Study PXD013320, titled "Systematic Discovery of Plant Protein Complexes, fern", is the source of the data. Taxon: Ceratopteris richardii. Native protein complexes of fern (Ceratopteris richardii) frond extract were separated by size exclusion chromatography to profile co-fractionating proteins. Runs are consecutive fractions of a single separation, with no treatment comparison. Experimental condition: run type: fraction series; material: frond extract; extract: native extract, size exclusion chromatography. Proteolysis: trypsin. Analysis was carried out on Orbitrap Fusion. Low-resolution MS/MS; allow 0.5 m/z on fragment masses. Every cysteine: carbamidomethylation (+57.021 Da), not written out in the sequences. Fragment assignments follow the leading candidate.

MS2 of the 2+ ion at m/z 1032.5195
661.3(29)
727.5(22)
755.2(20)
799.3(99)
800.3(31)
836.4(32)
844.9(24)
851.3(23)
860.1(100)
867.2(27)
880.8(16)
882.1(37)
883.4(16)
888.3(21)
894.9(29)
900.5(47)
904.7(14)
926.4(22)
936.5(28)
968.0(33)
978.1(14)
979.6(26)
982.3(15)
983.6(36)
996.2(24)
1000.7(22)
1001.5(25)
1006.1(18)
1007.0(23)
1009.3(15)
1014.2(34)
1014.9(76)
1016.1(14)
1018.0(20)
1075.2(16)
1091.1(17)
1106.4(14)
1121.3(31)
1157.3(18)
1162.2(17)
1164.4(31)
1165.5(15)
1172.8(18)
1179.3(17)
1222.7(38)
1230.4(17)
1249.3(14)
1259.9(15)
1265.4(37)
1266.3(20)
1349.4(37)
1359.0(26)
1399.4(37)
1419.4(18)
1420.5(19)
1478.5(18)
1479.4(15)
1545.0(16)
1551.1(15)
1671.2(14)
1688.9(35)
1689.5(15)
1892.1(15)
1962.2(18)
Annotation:
799.3: y8
900.5: y9 +T
1001.5: y10 +T
1349.4: y13 +NAY
1478.5: y14 +E
1688.9: y16 +PL
844.9: y16^2+
968.0: y18^2+ +M(+15.99)V
1265.4: b11
1419.4: b13 +PG
883.4: y9-NH3 or b8-NH3
1164.4: y11 or b10
800.3: y8 M+1
1266.3: b11 M+1
1420.5: b13 M+1
1479.4: y14 M+1
Best hit: EM(+15.99)VPLENAYTTPGSLAQVK [confident]
PTMs: oxidation on M2; Chemical formula: C90H146N22O31S; Protein's organism: Ceratopteris richardii; Measured neutral mass: 2063.024 Da; Order taken from the database: M2-V3, P4-L5, N7-Y9, P12-G13, S14-K19